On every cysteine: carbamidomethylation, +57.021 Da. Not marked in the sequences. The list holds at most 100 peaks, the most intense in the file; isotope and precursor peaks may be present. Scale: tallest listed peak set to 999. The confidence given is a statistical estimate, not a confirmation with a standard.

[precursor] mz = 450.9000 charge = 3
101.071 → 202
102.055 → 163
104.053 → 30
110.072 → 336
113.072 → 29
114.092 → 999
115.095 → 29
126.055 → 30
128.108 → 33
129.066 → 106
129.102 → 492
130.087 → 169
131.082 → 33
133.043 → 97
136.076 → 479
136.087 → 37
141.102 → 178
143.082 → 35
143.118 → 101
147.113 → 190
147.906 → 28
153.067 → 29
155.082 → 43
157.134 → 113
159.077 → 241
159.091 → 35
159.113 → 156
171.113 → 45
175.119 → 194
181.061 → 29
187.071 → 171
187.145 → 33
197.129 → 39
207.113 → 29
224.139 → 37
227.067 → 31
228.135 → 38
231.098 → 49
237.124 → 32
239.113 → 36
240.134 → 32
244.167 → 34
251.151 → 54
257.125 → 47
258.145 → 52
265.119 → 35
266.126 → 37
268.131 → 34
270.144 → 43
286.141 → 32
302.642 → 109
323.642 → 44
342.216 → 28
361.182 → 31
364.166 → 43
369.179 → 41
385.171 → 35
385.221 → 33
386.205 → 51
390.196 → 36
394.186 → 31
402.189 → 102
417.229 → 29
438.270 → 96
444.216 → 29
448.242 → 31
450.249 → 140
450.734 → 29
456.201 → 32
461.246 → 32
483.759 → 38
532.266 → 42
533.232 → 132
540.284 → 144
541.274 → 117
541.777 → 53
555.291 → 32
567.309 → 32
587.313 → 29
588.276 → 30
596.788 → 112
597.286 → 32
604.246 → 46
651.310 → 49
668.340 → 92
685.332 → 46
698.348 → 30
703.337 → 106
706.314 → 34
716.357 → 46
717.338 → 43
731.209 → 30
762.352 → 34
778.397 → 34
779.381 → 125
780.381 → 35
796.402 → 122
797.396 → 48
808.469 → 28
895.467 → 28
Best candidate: [Acetyl]-VQDAVQQHQQK
Assignment confidence: 99%
Could also be: n/a
Bonds covered: 7 of 10 | Protein's organism: Homo sapiens | Observed mass: 1349.678 Da | Order taken from the database: V1-Q2, H8-Q10
Matched peaks:
147.11 y1
540.28 y4
668.34 y5
796.40 y6
895.47 y7
448.24 y7++
483.76 y8++
541.27 y9++
361.18 y9+++
270.14 b2
385.17 b3
456.20 b4
129.10 y1-H2O
130.09 y1-NH3
258.15 y2-NH3
385.22 y3-H2O
386.21 y3-NH3
651.31 y5-NH3
779.38 y6-NH3
390.20 y6-NH3++
532.27 y9-H2O++
596.79 y10-NH3++
114.09 a1
286.14 internal-DAV
101.07 immonium Q
110.07 immonium H
115.10 a1 isotope
541.78 y9++ isotope
597.29 y10-NH3++ isotope
780.38 y6-NH3 isotope

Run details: The material is from Homo sapiens. Recorded for this sample: strain: OVISE; material: cultured cells; genotype: ARID1A mutant with tet-inducible wild-type ARID1A; treatment: vehicle (DMSO); time: 96 h; medium: RPMI 1640 with 10% fetal calf serum. The proteins were cleaved with trypsin. The technique used to fragment the peptides was HCD.